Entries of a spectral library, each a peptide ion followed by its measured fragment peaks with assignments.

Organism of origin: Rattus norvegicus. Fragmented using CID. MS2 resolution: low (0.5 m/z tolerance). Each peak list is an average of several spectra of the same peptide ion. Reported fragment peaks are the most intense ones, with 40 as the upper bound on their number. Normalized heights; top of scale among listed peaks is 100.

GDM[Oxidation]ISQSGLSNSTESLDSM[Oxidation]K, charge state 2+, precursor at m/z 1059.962
496.10	22.92 [y4]
609.10	14.65 [y5]
632.30	14.04
696.20	37.38 [y6]
768.20	12.79
825.50	13.75 [y7]
870.20	13.60
887.30	25.93 [b9-H2O]
888.50	10.67
905.40	10.97 [b9]
906.40	13.06
992.50	16.64 [b10]
995.30	15.34 [y9-H2O]
1013.40	25.88 [y9]
1014.40	13.22 [y9 isotope]
1019.60	15.88
1028.00	21.81
1092.00	12.92
1127.40	31.86 [y10]
1150.40	15.19
1214.50	100.00 [y11]
1215.50	36.57 [y11 isotope]
1328.50	9.78
1384.60	56.20 [y13]
1385.80	23.52
1387.70	9.72
1405.30	15.34
1406.80	11.07
1407.60	22.31
1423.70	13.61 [b14]
1471.90	55.32 [y14]
1472.60	11.15
1587.80	10.23
1599.70	18.01 [y15]
1605.40	14.82
1669.60	11.27
1687.20	31.45
1688.20	17.69
1738.50	10.10 [b17]
1739.80	14.51
Reliability: 99%

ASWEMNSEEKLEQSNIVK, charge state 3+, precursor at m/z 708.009
560.30	6.97 [y5]
594.50	6.89 [y10 2+]
639.30	7.72
644.20	7.87
649.70	30.25
655.60	100.00 [y16 3+]
671.50	7.41
672.20	38.67
673.10	12.95
680.40	7.25
681.70	10.10
684.50	7.29 [y17 3+]
686.70	6.23
688.40	22.14 [y6]
689.40	11.52 [y6 isotope]
690.20	11.34
691.10	7.74
695.60	8.33
696.40	23.07
698.30	9.45
699.10	8.13
744.60	9.94
759.60	26.27 [y13 2+]
816.60	7.52
817.40	18.85 [y7]
818.40	7.14 [y7 isotope]
825.20	43.68 [y14 2+ or b14 2+]
826.30	9.87
875.70	48.14
876.60	11.84
889.60	47.31 [y15 2+]
890.50	12.37
939.10	16.56 [b16 2+]
953.70	6.16
974.30	6.34
979.60	7.02 [b17-H2O 2+]
982.70	44.85 [y16 2+]
983.50	11.75
988.40	34.55 [b17 2+]
989.00	22.31
Reliability: 99%